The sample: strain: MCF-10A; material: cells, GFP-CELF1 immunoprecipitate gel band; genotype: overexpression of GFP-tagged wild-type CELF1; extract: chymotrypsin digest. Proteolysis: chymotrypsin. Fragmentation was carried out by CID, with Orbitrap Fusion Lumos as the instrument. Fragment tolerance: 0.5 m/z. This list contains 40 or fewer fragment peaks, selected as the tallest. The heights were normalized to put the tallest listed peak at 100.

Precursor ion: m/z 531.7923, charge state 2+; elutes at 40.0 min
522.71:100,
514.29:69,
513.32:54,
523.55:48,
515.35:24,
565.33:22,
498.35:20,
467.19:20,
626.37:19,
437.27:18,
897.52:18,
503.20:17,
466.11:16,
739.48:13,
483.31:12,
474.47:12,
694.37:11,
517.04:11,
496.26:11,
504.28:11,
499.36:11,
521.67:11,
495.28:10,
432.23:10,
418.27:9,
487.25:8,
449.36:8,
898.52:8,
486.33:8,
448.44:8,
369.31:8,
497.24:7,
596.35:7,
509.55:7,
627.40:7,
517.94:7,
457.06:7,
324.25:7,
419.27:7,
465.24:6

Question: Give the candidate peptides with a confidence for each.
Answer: LALAEQLGTF
Match probability: 0.99
Competing matches: none found

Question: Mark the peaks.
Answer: [(522.71, "precursor-H2O^2"), (565.33, "y5"), (498.35, "b5"), (626.37, "b6"), (437.27, "y4"), (897.52, "b9"), (739.48, "b7"), (694.37, "y6"), (898.52, "b9+i"), (369.31, "b4"), (627.40, "b6+i"), (324.25, "y3")]

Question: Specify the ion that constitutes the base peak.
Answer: m/z 522.71 is due to precursor-H2O^2, that is, the whole peptide after loss of water.

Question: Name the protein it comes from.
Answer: Serine/threonine-protein phosphatase 2A 65 kDa regulatory subunit A alpha isoform (PPP2R1A, P30153), residues 67 to 76.